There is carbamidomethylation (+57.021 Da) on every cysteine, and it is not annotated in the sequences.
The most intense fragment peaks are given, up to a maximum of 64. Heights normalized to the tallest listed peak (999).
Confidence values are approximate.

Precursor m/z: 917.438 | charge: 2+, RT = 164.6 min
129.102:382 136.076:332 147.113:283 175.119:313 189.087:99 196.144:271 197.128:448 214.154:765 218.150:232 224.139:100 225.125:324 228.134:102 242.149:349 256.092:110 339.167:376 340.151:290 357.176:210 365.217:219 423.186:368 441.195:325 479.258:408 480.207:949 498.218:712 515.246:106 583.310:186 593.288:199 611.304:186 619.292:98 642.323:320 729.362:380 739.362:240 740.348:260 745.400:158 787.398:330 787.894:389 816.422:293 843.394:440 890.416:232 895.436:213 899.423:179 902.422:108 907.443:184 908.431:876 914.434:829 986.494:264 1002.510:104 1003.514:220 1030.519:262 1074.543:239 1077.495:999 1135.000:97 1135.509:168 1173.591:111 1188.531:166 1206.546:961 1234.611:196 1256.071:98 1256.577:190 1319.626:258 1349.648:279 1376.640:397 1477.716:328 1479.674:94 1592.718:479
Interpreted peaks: 147.113: y1, 218.150: y2, 365.217: y3, 479.258: y4, 642.323: y5, 729.362: y6, 843.394: y7, 914.434: y8, 1077.495: y9, 1206.546: y10, 1319.626: y11, 1376.640: y12, 1592.718: y14, 242.149: b2, 357.176: b3, 515.246: b5, 129.102: y1-H2O, 1188.531: y10-H2O, 224.139: b2-H2O, 225.125: b2-NH3, 339.167: b3-H2O, 340.151: b3-NH3, 441.195: b4-NH3, 498.218: b5-NH3, 611.304: b6-NH3, 740.348: b7-NH3, 902.422: b8-H2O, 214.154: a2, 908.431: precursor-H2O^2+, 136.076: immonium Y
First choice: QLDTGLEYANSYNFAK, 99%
Modified residues: none
Molecular formula: C82H120N20O28
Monoisotopic mass: 1832.8581 Da
Explained intensity: 60%
Protein match: Breast cancer type 1 susceptibility protein (BRCA1, P38398)
Position in protein: 94-109
Observed mass: 1832.861 Da
Order taken from the database: Q1-L2

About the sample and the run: Sample source (organism): Homo sapiens. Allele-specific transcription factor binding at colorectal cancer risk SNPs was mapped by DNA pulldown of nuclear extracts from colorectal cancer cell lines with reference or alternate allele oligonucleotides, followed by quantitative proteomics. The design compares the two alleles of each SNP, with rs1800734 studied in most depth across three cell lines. Conditions of this sample: strain: LoVo. Fragmentation = HCD.